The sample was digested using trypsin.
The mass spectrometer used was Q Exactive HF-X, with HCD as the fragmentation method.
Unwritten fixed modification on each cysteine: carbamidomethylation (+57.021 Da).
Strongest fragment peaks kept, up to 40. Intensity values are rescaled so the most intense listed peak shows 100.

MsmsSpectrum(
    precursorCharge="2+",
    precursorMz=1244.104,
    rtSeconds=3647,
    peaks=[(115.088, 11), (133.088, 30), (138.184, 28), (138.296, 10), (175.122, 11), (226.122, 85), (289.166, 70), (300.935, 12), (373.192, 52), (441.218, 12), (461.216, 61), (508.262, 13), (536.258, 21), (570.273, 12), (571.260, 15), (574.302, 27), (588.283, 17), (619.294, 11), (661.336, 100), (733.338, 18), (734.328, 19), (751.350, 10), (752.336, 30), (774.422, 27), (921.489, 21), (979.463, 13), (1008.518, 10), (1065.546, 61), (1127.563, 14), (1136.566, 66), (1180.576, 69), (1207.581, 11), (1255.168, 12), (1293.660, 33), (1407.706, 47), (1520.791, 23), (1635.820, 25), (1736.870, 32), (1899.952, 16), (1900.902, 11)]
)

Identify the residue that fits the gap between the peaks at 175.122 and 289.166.
A difference of 114.044 is observed; it matches asparagine (N), residue mass 114.043.

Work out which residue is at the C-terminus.
Arginine, symbol R.

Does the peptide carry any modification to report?
No modification to report.

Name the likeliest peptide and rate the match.
NTPQFYTDLNIDGSFISLGDNR
Certainty: 0.90

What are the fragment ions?
175.122 (y1) | 226.122 (internal PQ) | 289.166 (y2) | 373.192 (internal PQF) | 441.218 (b4) | 461.216 (y4) | 536.258 (internal PQFY) | 570.273 (b5-H2O) | 571.260 (b5-NH3) | 574.302 (y5) | 588.283 (b5) | 661.336 (y6) | 733.338 (b6-H2O) | 734.328 (b6-NH3) | 751.350 (b6) | 752.336 (internal PQFYTD) | 774.422 (y7) | 921.489 (y8) | 1008.518 (y9) | 1065.546 (y10) | 1127.563 (y20-H2O^2) | 1136.566 (y20^2) | 1180.576 (y11) | 1293.660 (y12) | 1407.706 (y13) | 1520.791 (y14) | 1635.820 (y15) | 1736.870 (y16)

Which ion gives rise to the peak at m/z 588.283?
m/z 588.283 is labelled b5, which refers to the first 5 residues (NTPQF), charge 1+.

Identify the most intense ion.
At m/z 661.336: y6, corresponding to the last 6 residues (SLGDNR), charge 1+.

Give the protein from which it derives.
Probable DNA-directed RNA polymerase subunit delta (rpoE, A0AAW8RCF8, Carnobacterium divergens), residues 54 to 75.